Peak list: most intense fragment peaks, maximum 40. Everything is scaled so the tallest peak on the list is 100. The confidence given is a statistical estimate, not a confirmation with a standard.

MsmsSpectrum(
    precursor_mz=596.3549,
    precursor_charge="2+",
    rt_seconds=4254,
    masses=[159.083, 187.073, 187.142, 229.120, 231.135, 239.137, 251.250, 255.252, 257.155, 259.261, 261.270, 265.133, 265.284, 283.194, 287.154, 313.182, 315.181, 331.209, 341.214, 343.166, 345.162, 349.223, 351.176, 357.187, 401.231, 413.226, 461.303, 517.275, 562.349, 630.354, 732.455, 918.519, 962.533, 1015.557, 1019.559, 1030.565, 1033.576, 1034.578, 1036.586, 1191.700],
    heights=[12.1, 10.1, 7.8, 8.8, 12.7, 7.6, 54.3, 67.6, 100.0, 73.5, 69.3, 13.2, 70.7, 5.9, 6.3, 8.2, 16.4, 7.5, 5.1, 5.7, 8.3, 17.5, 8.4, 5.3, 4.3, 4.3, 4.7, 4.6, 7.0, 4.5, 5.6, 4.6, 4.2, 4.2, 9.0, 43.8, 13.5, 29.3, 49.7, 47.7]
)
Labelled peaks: 1191.700: precursor, 331.209: y3, 562.349: b3, 732.455: b5, 461.303: b2, 918.519: b7, 517.275: y5, 630.354: y6
Leading candidate: [+304.2071]-GVTLGEGVR
Confidence: good
Modified residues: a TMTpro tag on the N-terminus
Monoisotopic mass: 1190.6944 Da
Error: +0.7 ppm
Explained intensity: 10%
Cleavages seen: 6 of 8
Protein match: Mannose-1-phosphate guanylyltransferase regulatory subunit alpha (Gmppa, G3I624)
Neutral mass: 1190.695 Da
Residues whose order the peaks leave open: G1-V2, V8-R9

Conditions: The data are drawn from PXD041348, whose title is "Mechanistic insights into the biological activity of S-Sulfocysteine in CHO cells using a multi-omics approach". Sample source (organism): Cricetulus griseus. Recorded for this sample: run type: fraction series; strain: CHO-K1 GS; material: cells; extract: tryptic peptides, high pH reversed-phase fraction; fraction: fraction 2. Digestion: trypsin. Note that the instrument was timsTOF Pro.